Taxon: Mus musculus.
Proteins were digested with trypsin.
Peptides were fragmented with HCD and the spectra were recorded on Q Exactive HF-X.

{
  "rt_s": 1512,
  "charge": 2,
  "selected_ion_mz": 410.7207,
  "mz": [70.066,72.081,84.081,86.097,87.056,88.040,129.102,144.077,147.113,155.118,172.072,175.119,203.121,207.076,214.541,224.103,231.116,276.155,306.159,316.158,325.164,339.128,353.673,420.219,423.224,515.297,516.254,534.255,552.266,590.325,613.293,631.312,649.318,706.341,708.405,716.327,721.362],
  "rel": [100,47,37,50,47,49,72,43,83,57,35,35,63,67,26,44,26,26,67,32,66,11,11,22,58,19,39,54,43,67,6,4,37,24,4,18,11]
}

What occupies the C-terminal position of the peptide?
Arginine, i.e. R.

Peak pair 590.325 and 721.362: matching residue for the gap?
Gap: 131.037 | Match: methionine (M) | Residue mass: 131.040

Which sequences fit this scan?
VMAVSSAR - 0.95

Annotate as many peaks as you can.
y(6) = 590.325 | a(2) = 203.121 | imm V = 72.081 | y(1) = 175.119 | y(3)-NH3 = 316.158 | b(2) = 231.116 | y(4) = 420.219 | y(7) = 721.362